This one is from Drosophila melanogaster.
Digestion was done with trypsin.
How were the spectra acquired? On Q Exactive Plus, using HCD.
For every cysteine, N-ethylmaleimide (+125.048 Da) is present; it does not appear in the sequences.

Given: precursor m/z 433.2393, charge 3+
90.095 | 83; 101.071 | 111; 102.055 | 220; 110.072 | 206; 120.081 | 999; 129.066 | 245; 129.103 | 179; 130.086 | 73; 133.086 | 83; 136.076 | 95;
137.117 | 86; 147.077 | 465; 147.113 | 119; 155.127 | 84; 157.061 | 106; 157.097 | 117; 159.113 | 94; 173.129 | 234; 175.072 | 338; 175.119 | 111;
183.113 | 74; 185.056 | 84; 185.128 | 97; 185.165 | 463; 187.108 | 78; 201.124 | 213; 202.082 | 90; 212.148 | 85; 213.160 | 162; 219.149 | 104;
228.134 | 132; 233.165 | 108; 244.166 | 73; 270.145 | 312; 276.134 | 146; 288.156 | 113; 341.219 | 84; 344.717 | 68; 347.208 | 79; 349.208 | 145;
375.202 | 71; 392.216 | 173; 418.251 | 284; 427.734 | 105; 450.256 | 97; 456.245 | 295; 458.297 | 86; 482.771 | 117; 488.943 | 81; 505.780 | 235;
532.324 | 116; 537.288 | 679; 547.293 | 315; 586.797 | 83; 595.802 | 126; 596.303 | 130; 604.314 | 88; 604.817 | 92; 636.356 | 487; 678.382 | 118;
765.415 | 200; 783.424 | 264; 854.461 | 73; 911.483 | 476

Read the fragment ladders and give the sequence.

Precursor m/z 433.2393 at 3+ works out to 1296.696 Da neutral mass.

y series, C-terminal end first, starting from the mass of water plus a proton (19.018):
y1 155.127: +136.109 = K(+8.01)
y2 212.148: +57.021 = G
y3 349.208: +137.060 = H
y4 450.256: +101.048 = T
y5 537.288: +87.032 = S
y6 636.356: +99.068 = V
y7 783.424: +147.068 = F
y8 854.461: +71.037 = A
y9 911.483: +57.022 = G
MH+ - last y ion: 386.22 = unidentified residues

b series, read from the N-terminus, beginning at a proton (1.007):
b2 175.072: +174.065 = a mass that would fit S + S
b3 288.156: +113.084 = L/I

Given the precursor mass, the b ion at 288.156 and the y ion at 911.483 break bonds that are 99.07 apart: V

Result: (174.065 Da)LVGAFVSTHGK(+8.01), incomplete where a mass is shown. Any L could be I.

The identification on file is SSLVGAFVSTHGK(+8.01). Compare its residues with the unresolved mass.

SS weighs 174.064, for the gap of 174.065.
The peptide's calculated mass is 1296.692 Da.

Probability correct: 0.99
Fragment assignments: 155.13 -> y1, 212.15 -> y2, 349.21 -> y3, 450.26 -> y4, 537.29 -> y5, 636.36 -> y6, 783.42 -> y7, 392.22 -> y7²⁺, 854.46 -> y8, 427.73 -> y8²⁺, 911.48 -> y9, 456.25 -> y9²⁺, 505.78 -> y10²⁺, 175.07 -> b2, 288.16 -> b3, 137.12 -> y1-H2O, 765.42 -> y7-H2O, 157.06 -> b2-H2O, 270.15 -> b3-H2O, 147.08 -> a2, 101.07 -> int GA-CO, 129.07 -> int GA, 129.10 -> int VG-CO, 157.10 -> int VG, 159.11 -> int VS-CO, 173.13 -> int SL-CO, 183.11 -> int SL-H2O, 185.17 -> int LV-CO, 187.11 -> int VS, 201.12 -> int SL, 213.16 -> int LV, 228.13 -> int VGA, 276.13 -> int GAF, 341.22 -> int LVGA, 375.20 -> int VGAF, 110.07 -> imm(H), 120.08 -> imm(F)